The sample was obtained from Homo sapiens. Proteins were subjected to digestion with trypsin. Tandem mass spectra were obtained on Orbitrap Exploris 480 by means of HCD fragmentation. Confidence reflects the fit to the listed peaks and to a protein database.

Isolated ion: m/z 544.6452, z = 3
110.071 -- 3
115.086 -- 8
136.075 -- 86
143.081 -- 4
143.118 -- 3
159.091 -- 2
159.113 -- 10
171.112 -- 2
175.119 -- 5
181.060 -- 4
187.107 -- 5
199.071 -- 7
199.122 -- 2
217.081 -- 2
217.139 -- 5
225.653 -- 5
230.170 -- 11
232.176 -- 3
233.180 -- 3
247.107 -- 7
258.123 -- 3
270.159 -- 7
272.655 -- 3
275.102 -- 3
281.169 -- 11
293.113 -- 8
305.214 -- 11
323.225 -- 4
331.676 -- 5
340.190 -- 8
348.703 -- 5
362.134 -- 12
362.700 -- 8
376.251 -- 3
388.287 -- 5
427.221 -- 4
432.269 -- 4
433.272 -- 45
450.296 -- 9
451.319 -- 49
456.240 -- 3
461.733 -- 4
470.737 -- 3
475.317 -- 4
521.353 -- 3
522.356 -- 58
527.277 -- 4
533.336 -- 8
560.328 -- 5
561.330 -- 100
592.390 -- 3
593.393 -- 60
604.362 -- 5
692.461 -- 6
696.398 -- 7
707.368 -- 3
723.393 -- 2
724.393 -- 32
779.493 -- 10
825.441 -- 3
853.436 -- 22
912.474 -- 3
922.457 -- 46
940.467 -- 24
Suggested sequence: [+304.2071]-QQYESVAAK[+304.2071] (prob. 0.99)
Mods: a TMTpro tag on the N-terminus and a TMTpro tag on K9 | Molecular formula: C60[13C]14H120N14[15N]4O22 | Monoisotopic mass: 1630.9176 Da | Matched intensity: 78% | Bond coverage: 8 of 8 | Protein match: Vimentin (VIM, P08670) | Location: 274-282 | Taxon: Homo sapiens | Measured neutral mass: 1630.914 Da | Order not shown by the fragments: none
Fragment matches:
  561.330 b2
  136.075 Imm-Y
  593.393 y3
  522.356 y2
  451.319 y1
  922.457 b5-H2O
  433.272 b1
  724.393 b3
  940.467 b5
  853.436 b4
  305.214 tag ion
  779.493 y5
  159.113 SV-CO internal
  533.336 a2
  293.113 YE internal
  115.086 AA-CO internal
  696.398 a3
  199.071 ES-H2O internal
  692.461 y4
  187.107 SV internal
  143.081 AA internal
  912.474 a5
  825.441 a4
  707.368 b3-NH3
  143.118 VA-CO internal
  275.102 YE-H2O internal
  171.112 VA internal
  217.081 ES internal